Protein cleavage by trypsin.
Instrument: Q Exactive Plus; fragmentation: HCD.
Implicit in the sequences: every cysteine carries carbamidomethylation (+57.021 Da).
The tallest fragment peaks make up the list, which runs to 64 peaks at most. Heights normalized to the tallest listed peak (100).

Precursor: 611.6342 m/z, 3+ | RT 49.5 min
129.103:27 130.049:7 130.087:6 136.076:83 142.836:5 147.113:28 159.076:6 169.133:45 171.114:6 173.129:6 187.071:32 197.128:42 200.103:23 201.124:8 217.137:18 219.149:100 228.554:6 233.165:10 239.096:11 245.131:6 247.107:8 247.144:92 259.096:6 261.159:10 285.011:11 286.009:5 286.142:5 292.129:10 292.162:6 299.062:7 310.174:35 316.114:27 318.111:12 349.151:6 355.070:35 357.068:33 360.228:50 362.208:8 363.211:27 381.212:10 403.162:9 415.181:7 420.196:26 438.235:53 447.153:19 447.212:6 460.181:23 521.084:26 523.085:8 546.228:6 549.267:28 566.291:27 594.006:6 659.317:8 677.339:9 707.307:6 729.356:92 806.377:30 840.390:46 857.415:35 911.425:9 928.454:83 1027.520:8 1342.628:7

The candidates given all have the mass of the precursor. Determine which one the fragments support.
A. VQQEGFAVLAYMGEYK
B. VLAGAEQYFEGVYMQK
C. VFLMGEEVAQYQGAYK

(C)

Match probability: 0.99
Ion assignments: 219.15 -> a2 | 247.14 -> b2 | 729.36 -> y6 | 136.08 -> Y immonium | 928.45 -> y8 | 438.24 -> y4 | 360.23 -> b3 | 840.39 -> y7-NH3 | 310.17 -> y2 | 857.42 -> y7 | 187.07 -> int(GE) | 806.38 -> b7 | 147.11 -> y1 | 549.27 -> y5-NH3 | 129.10 -> y1-H2O | 316.11 -> int(GEE) | 566.29 -> y5 | 200.10 -> int(AQ) | 447.15 -> int(MGEE) | 217.14 -> int(LM-CO) | 318.11 -> int(MGE) | 292.13 -> int(QY) | 261.16 -> int(FL) | 233.17 -> int(FL-CO) | 381.21 -> y3 | 677.34 -> b6 | 911.43 -> y8-NH3 | 659.32 -> b6-H2O | 1027.52 -> y9 | 1342.63 -> y12 | 415.18 -> int(GEEV) | 245.13 -> int(LM) | 130.09 -> y1-NH3 | 159.08 -> int(GE-CO) | 171.11 -> int(VA) | 349.15 -> int(YQG)